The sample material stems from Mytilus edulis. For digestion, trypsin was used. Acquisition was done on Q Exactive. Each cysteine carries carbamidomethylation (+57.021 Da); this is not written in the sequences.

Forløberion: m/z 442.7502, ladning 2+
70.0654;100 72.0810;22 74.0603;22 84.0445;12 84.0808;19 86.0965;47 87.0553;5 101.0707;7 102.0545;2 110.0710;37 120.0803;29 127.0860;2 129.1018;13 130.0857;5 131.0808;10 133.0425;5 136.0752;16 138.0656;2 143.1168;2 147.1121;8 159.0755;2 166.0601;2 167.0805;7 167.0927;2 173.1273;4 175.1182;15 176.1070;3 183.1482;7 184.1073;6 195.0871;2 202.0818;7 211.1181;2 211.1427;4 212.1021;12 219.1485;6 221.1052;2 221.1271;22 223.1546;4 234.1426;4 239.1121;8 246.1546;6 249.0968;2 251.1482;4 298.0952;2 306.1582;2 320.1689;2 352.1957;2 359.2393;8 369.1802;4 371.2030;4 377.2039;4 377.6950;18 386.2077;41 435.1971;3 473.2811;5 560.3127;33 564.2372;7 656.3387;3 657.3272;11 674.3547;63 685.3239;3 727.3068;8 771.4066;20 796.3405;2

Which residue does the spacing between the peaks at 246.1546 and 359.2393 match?
A difference of 113.0847 is observed; it matches leucine or isoleucine (L/I), residue mass 113.0841.

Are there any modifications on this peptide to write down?
No modifications to list.

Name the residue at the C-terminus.
R (arginine).

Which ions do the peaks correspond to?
[(70.07, "Imm-P"), (674.35, "y6"), (86.10, "Imm-L/I"), (386.21, "y7 2+"), (560.31, "y5"), (771.41, "y7"), (377.70, "y7-NH3 2+"), (175.12, "y1"), (212.10, "int. PN"), (657.33, "y6-NH3"), (359.24, "y3"), (183.15, "a2"), (202.08, "int. NS"), (246.15, "y2"), (184.11, "int. PN-CO"), (473.28, "y4"), (87.06, "Imm-N"), (377.20, "y7-H2O 2+"), (211.14, "b2"), (656.34, "y6-H2O")]

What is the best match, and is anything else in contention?
1. LPNSNLAR	very high